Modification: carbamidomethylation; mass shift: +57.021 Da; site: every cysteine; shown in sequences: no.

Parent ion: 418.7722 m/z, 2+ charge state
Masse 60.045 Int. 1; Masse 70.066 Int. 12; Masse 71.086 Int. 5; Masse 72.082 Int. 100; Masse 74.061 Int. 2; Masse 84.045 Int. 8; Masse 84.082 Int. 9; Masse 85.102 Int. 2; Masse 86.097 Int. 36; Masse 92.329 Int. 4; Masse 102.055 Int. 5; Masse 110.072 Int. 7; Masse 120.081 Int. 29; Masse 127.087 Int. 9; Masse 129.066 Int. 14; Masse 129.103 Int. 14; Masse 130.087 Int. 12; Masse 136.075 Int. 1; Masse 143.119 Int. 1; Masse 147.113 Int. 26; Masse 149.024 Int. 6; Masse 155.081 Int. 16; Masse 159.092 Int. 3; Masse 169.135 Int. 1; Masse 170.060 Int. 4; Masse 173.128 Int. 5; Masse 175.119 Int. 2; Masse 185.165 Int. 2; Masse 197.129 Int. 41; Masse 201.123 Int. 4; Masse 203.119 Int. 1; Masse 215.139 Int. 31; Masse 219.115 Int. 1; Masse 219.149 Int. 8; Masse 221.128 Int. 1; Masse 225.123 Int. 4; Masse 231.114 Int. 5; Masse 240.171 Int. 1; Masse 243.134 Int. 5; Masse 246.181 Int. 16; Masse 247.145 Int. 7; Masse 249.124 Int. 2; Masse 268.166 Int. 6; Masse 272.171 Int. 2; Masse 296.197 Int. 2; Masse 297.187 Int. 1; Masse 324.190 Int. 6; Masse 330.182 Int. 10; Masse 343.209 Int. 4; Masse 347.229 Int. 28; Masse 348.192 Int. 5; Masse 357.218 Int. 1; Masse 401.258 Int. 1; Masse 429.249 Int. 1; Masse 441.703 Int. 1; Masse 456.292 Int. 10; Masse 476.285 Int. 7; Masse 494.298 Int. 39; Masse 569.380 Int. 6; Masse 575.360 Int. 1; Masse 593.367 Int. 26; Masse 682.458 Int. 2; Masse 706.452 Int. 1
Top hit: GPLLLAPR (confidence 0.99)
PTMs: none; Formula: C39H69N11O9; Bond coverage: 6 of 7; From protein: Leucine-rich repeats and immunoglobulin-like domains protein 1 (Lrig1, P70193); Organism: Mus musculus; Observed mass: 835.530 Da; Order taken from the database: G1-P2
Ions assigned:
m/z 175.119: y1
m/z 272.171: y2
m/z 343.209: y3
m/z 456.292: y4
m/z 569.380: y5
m/z 682.458: y6
m/z 155.081: b2
m/z 268.166: b3
m/z 127.087: a2
m/z 240.171: a3
m/z 70.066: imm. P
m/z 86.097: imm. L/I

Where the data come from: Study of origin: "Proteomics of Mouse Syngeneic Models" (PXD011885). Species of origin: Mus musculus. Recorded for this sample: strain: LLCsr; tumor type: lung cancer; extract: membrane-enriched fraction. Peptides were generated by digestion with trypsin. Tandem mass spectra were obtained on Q Exactive by means of HCD fragmentation.